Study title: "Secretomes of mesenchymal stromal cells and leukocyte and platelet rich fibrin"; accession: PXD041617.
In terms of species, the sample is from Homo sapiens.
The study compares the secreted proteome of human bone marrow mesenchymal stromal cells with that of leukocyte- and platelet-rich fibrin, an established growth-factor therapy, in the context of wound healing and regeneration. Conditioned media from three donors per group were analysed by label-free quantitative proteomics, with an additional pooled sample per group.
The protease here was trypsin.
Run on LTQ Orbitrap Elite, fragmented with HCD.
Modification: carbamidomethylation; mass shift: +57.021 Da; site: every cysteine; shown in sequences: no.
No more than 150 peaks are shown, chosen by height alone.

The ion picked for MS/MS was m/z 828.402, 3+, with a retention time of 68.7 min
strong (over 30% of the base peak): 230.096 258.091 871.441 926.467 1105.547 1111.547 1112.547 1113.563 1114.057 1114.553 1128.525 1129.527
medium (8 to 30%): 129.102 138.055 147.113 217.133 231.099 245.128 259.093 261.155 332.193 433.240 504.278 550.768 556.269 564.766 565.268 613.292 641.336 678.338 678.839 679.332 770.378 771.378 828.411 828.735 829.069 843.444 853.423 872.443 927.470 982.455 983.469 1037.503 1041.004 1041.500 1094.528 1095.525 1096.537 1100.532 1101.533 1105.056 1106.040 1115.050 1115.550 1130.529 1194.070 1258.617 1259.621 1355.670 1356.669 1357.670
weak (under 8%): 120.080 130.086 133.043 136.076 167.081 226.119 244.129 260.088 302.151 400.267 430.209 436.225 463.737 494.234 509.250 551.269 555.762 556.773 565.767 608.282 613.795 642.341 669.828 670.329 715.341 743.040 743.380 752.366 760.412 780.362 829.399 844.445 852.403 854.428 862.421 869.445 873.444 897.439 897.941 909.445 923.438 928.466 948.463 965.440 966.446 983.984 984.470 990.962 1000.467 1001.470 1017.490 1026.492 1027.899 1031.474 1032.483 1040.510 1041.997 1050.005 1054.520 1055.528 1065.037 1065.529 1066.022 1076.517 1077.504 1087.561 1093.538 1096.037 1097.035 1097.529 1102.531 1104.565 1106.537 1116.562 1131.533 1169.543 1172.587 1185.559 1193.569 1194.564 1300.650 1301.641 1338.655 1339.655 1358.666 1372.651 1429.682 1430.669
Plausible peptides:
1. PCPPRFTGSQPFGQGVEHATANK: 0.99
Mods: only the fixed ones | Elemental formula: C108H163N33O33S | Calculated mass: 2482.1812 Da | Share of listed intensity explained: 70% | Organism: Homo sapiens | Cleavage: one end was not made by the enzyme | Stretches of unproven order: P4-S9
What each peak is:
b2	258.091
y21²⁺ M+1	1114.057
a2	230.096
y21²⁺	1113.563
b10	1128.525
y21²⁺ M+2	1114.553
b10 M+1	1129.527
y11	1111.547
y9	926.467
y11 M+1	1112.547
y13	1355.670
a10	1100.532
y21²⁺ M+3	1115.050
y13²⁺	678.338
b10²⁺	564.766
y13²⁺ M+1	678.839
y13 M+1	1356.669
y6	641.336
y7	770.378
PF-CO internal	217.133
b10²⁺ M+1	565.268
b10 M+2	1130.529
y1-H2O	129.102
a10 M+1	1101.533
y9 M+1	927.470
y4	433.240
y5	504.278
y2	261.155
y12	1258.617
b2 M+1	259.093
y13 M+2	1357.670
b9-H2O	982.455
y3	332.193
y11-NH3 M+2	1096.537
y12 M+1	1259.621
y1	147.113
y11-NH3 M+1	1095.525
y11-NH3	1094.528
y22²⁺ M+1	1194.070
a2 M+1	231.099
PF internal	245.128
b11²⁺	613.292
y10-NH3	1037.503
y7 M+1	771.378
imm. C(cam)	133.043
y6 M+1	642.341
y10	1054.520
b10²⁺ M+2	565.767
a10 M+2	1102.531
b10-H2O²⁺	555.762
b11²⁺ M+1	613.795
b9	1000.467
y22²⁺ M+2	1194.564
y8	869.445
y13-NH3	1338.655
y1-NH3	130.086
y13-NH3²⁺	669.828
PFG internal	302.151
QPFG internal	430.209
y9-NH3	909.445
y9 M+2	928.466
y22²⁺	1193.569
y13-NH3 M+1	1339.655
y20²⁺	1065.037
QP internal	226.119
imm. F	120.080
y9²⁺	463.737
b10 M+3	1131.533
y13-NH3²⁺ M+1	670.329
b9 M+1	1001.470
y11-H2O	1093.538
y7-H2O	752.366
y2-NH3	244.129
b12	1372.651
y10 M+1	1055.528
y13 M+3	1358.666
b13²⁺	715.341